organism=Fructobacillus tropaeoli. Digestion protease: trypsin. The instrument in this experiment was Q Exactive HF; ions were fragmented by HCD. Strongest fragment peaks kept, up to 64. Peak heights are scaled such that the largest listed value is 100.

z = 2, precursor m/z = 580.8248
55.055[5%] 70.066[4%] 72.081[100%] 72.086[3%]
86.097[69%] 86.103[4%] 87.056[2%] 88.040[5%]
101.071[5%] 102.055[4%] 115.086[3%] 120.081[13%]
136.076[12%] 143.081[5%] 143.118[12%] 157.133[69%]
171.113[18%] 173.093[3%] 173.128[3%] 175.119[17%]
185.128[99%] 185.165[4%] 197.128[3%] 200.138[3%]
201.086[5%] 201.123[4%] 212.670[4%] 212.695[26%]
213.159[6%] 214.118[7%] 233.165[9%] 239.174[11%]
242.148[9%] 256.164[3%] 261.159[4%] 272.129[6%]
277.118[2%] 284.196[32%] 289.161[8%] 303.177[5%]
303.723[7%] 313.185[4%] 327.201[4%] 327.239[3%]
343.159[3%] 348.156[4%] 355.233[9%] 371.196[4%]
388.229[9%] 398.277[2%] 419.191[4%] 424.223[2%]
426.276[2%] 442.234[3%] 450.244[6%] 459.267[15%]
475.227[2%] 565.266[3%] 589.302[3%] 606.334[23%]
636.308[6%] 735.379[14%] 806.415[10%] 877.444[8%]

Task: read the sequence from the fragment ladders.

The uncharged mass of the precursor at m/z 580.8248 (2+) is 1159.635 Da.

y ions in order from the C-terminus, measured from water plus a proton (19.018):
y1 175.119: +156.101 = R
y2 289.161: +114.042 = N
y3 388.229: +99.068 = V
y4 459.267: +71.038 = A
y5 606.334: +147.067 = F
y6 735.379: +129.045 = E
y7 806.415: +71.036 = A
y8 877.444: +71.029 = A
Subtracting the last y ion from MH+: 283.20 = a gap, left open

Take a proton (1.007) as the start and read the b series from the N-terminus:
b2 185.128: +184.121 = maybe A + L/I; order not shown
b3 284.196: +99.068 = V
b4 355.233: +71.037 = A

So far the sequence reads [gap 184.121]VAAEFAVNR, with masses in place of the unread parts.

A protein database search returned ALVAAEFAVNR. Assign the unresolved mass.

The gap of 184.121 is AL, calculated 184.121.
Its calculated mass is 1159.635 Da, and the precursor gives 1159.635.

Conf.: firm, 99%
Annotated peaks: 72.08 -> immonium V, 86.10 -> immonium L/I, 87.06 -> immonium N, 102.06 -> immonium E, 115.09 -> int AA-CO, 120.08 -> immonium F, 143.08 -> int AA, 143.12 -> int VA-CO, 157.13 -> a2, 171.11 -> int VA, 173.09 -> int AE-CO, 175.12 -> y1, 185.13 -> b2, 185.17 -> int LV-CO, 201.09 -> int AE, 213.16 -> int LV, 214.12 -> int VN, 242.15 -> int VAA, 277.12 -> int EF, 284.20 -> b3, 289.16 -> y2, 327.24 -> a4, 348.16 -> int AEF, 355.23 -> b4, 388.23 -> y3, 419.19 -> int AAEF, 459.27 -> y4, 589.30 -> y5-NH3, 606.33 -> y5, 735.38 -> y6, 806.42 -> y7, 877.44 -> y8